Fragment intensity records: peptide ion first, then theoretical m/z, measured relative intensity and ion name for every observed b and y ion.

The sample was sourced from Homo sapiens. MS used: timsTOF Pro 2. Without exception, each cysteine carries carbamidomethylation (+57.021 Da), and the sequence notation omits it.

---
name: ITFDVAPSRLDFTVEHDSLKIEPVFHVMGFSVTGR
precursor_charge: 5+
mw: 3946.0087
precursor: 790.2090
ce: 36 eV
mz: [362.207, 477.234, 477.247, 545.777, 619.311, 647.340, 666.357, 717.372, 723.378, 744.393, 781.893, 781.914, 854.419, 953.487, 1090.546, 1193.105, 1336.683]
intensity: [18, 40, 23, 65, 37, 95, 50, 98, 48, 69, 56, 68, 35, 100, 40, 34, 37]
ann: ["b3", "b4", "y9++", "y10++", "y11++", "b6", "y6", "y13++", "y7", "b7", "y14++", "b14++", "y8", "y9", "y10", "y21++", "y12"]

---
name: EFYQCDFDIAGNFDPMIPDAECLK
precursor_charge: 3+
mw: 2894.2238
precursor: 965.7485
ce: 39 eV
mz: [420.228, 440.182, 473.239, 587.286, 620.307, 832.387, 945.471, 1105.393, 1173.564, 1289.514, 1460.579, 1677.761]
intensity: [20, 11, 24, 25, 27, 100, 12, 23, 11, 11, 50, 14]
ann: ["y3", "b3", "y8++", "y10++", "y5", "y7", "y8", "b8", "y10", "b10", "b12", "y15"]

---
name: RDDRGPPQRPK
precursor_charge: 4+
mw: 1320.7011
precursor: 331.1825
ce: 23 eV
mz: [272.135, 300.646, 349.172, 387.162, 400.267, 528.325, 625.378]
intensity: [100, 70, 17, 32, 9, 53, 44]
ann: ["b2", "b5++", "b6++", "b3", "y3", "y4", "y5"]

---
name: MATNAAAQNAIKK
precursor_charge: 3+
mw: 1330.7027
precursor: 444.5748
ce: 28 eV
mz: [275.208, 388.292, 489.213, 573.372, 772.468, 843.505, 914.542]
intensity: [68, 90, 40, 37, 100, 87, 87]
ann: ["y2", "y3", "b5", "y5", "y7", "y8", "y9"]

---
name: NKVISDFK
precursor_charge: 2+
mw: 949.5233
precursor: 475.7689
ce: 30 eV
mz: [294.181, 342.214, 409.208, 496.240, 609.324, 708.393]
intensity: [100, 32, 17, 25, 74, 17]
ann: ["y2", "b3", "y3", "y4", "y5", "y6"]

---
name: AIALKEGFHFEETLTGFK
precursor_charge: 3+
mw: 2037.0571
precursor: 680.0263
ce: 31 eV
mz: [185.128, 256.166, 294.181, 351.203, 369.250, 452.250, 484.272, 557.806, 604.801, 626.387, 666.382, 706.846, 771.367, 795.425, 835.415, 844.438, 891.957, 924.467, 927.475, 984.017, 1071.536, 1208.595]
intensity: [88, 26, 26, 52, 81, 57, 84, 25, 29, 19, 47, 25, 10, 66, 44, 56, 38, 57, 23, 100, 51, 34]
ann: ["b2", "b3", "y2", "y3", "b4", "y4", "b9++", "b10++", "y10++", "b6", "y6", "y12++", "y13++", "y7", "y14++", "b15++", "y15++", "y8", "y16++", "y17++", "y9", "y10"]

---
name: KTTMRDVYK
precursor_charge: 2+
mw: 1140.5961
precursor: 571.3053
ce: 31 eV
mz: [310.176, 331.198, 409.245, 462.238, 524.271, 618.339, 680.373, 733.366, 811.413, 832.435, 912.461, 995.498, 1013.508]
intensity: [36, 27, 70, 16, 39, 47, 35, 72, 18, 59, 100, 53, 87]
ann: ["y2", "b3", "y3", "b4", "y4", "b5", "y5", "b6", "y6", "b7", "y7", "b8", "y8"]

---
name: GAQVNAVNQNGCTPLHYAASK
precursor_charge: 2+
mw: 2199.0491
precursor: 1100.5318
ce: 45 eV
mz: [470.236, 539.282, 541.273, 640.341, 676.341, 886.478, 1147.556, 1204.578, 1318.621, 1560.722, 1659.791]
intensity: [24, 26, 58, 29, 100, 11, 24, 11, 84, 10, 49]
ann: ["b5", "y5", "b6", "b7", "y6", "y8", "y10", "y11", "y12", "y14", "y15"]

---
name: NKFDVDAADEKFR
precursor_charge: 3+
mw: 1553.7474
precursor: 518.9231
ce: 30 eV
mz: [322.187, 383.198, 450.282, 505.241, 579.325, 694.352, 765.389, 836.426, 951.453, 976.437, 1165.548]
intensity: [13, 60, 71, 34, 100, 76, 12, 74, 47, 15, 88]
ann: ["y2", "y6++", "y3", "b4", "y4", "y5", "y6", "y7", "y8", "b9", "y10"]

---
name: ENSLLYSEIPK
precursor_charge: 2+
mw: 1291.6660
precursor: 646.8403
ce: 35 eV
mz: [244.093, 244.166, 331.125, 357.250, 486.292, 573.324, 736.388, 849.472, 962.556, 1049.588]
intensity: [20, 17, 81, 100, 69, 73, 39, 98, 17, 75]
ann: ["b2", "y2", "b3", "y3", "y4", "y5", "y6", "y7", "y8", "y9"]

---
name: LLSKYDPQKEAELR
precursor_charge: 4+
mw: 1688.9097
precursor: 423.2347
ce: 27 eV
mz: [288.203, 409.226, 417.246, 442.302, 473.256, 485.769, 488.283, 617.325, 688.862, 745.420, 873.479, 970.532, 1085.559, 1248.622]
intensity: [80, 47, 19, 93, 90, 41, 24, 39, 100, 59, 97, 20, 41, 42]
ann: ["y2", "b7++", "y3", "b4", "b8++", "y8++", "y4", "y5", "y11++", "y6", "y7", "y8", "y9", "y10"]

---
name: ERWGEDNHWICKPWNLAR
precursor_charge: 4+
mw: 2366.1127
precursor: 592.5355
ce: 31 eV
mz: [359.240, 378.711, 473.283, 512.715, 522.774, 579.316, 605.755, 658.294, 659.362, 662.297, 672.356, 756.415, 773.321, 806.360, 884.510, 887.364, 1024.423, 1044.541]
intensity: [53, 67, 40, 49, 100, 40, 75, 56, 74, 44, 59, 84, 12, 31, 51, 52, 65, 49]
ann: ["y3", "y6++", "y4", "b8++", "y8++", "y9++", "b9++", "b5", "y5", "b10++", "y10++", "y6", "b6", "b12++", "y7", "b7", "b8", "y8"]

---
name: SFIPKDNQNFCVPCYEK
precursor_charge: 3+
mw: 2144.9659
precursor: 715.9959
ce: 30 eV
mz: [235.108, 276.155, 348.192, 348.655, 398.189, 439.219, 445.245, 465.738, 478.204, 522.759, 551.738, 596.293, 599.249, 676.309, 688.366, 696.302, 795.371, 802.409, 851.372, 854.385, 899.898, 930.468, 955.401, 956.440, 1044.511, 1102.470, 1191.579, 1216.513, 1351.610, 1450.678]
intensity: [47, 18, 45, 40, 28, 59, 14, 39, 23, 37, 38, 25, 40, 17, 33, 100, 71, 41, 44, 22, 70, 52, 50, 8, 6, 38, 6, 14, 7, 7]
ann: ["b2", "y2", "b3", "y5++", "y6++", "y3", "b4", "b8++", "y7++", "b9++", "y8++", "b10++", "y4", "b11++", "b6", "y5", "y6", "b7", "y13++", "b14++", "y14++", "b8", "y7", "y15++", "b9", "y8", "b10", "y9", "b11", "b12"]

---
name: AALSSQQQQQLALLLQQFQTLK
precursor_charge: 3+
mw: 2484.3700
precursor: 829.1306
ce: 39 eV
mz: [361.245, 430.230, 489.303, 503.290, 558.288, 616.374, 636.372, 686.347, 764.430, 892.489, 942.464, 1005.573, 1070.522, 1118.657, 1183.607, 1231.741, 1254.644, 1302.778, 1367.728]
intensity: [31, 34, 56, 86, 16, 100, 100, 16, 93, 97, 37, 14, 14, 100, 14, 79, 76, 61, 63]
ann: ["y3", "b5", "y4", "y8++", "b6", "y10++", "y5", "b7", "y6", "y7", "b9", "y8", "b10", "y9", "b11", "y10", "b12", "y11", "b13"]